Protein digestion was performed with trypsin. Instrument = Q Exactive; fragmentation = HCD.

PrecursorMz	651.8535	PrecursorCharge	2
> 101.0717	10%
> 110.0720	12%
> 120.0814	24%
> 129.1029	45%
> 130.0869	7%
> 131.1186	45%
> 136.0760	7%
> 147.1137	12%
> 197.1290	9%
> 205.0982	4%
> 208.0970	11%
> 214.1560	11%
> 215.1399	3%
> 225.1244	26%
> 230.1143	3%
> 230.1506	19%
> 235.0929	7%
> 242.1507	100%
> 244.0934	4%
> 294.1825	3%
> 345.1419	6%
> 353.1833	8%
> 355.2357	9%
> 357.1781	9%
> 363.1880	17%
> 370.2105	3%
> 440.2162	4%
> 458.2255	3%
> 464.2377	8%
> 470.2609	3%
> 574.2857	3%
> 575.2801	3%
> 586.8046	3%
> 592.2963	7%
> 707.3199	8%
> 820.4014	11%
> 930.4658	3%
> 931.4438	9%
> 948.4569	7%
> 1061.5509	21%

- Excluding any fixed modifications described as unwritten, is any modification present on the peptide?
  No, there is none to report.

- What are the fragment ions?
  [(101.0717, "imm(Q)"), (214.1560, "a_2"), (225.1244, "b_2-NH3"), (230.1143, "QT internal"), (230.1506, "TK internal"), (235.0929, "y_2"), (242.1507, "b_2"), (244.0934, "DQ internal"), (345.1419, "DQT internal"), (355.2357, "b_3"), (357.1781, "QLD internal"), (363.1880, "y_3"), (370.2105, "QLQ internal"), (458.2255, "LDQT internal"), (464.2377, "y_4"), (470.2609, "LQLD internal"), (574.2857, "y_5-H2O"), (592.2963, "y_5"), (707.3199, "y_6"), (820.4014, "y_7"), (930.4658, "y_8-H2O"), (931.4438, "y_8-NH3"), (948.4569, "y_8"), (1061.5509, "y_9")]

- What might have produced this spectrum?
  LQLQLDQTKTD, confident, 99%

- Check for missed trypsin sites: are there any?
  1 skipped, after K9.

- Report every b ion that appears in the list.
  b2 and b3.